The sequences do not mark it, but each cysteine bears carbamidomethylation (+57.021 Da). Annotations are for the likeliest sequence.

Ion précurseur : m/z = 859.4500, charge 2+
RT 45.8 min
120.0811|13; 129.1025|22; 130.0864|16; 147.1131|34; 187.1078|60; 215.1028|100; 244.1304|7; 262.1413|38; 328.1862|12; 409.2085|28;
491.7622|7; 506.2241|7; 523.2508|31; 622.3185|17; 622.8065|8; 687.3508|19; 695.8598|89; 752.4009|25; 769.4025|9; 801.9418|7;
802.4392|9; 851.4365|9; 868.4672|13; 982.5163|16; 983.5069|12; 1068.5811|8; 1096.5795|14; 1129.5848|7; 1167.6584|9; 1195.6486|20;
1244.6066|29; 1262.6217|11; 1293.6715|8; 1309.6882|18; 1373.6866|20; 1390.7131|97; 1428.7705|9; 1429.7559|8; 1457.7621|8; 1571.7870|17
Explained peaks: 147.1131 is y1+, 262.1413 is y2+, 409.2085 is y3+, 523.2508 is y4+, 622.3185 is y5+, 1293.6715 is y10+, 1390.7131 is y11+, 695.8598 is y11++, 752.4009 is y12++, 801.9418 is y13++, 215.1028 is b2+, 328.1862 is b3+, 1096.5795 is b9+, 1195.6486 is b10+, 1309.6882 is b11+, 1571.7870 is b13+, 129.1025 is y1-H2O+, 130.0864 is y1-NH3+, 244.1304 is y2-H2O+, 506.2241 is y4-NH3+, 1373.6866 is y11-NH3+, 687.3508 is y11-NH3++, 187.1078 is a2+, 1068.5811 is a9+, 1167.6584 is a10+, 769.4025 is int. PSERWI, 120.0811 is immonium F, 802.4392 is y13++ isotope
Sequences that fit:
- DVIPSERWIVNFDK, probability 0.99
Calculated monoisotopic mass: 1716.8835 Da
Mass error: +1.1 ppm
Share of listed intensity explained: 85%
Neutral mass: 1716.885 Da

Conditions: Experimental condition: run type: standard. Tandem mass spectra were obtained by HCD. These are synthetic peptides, not a digest.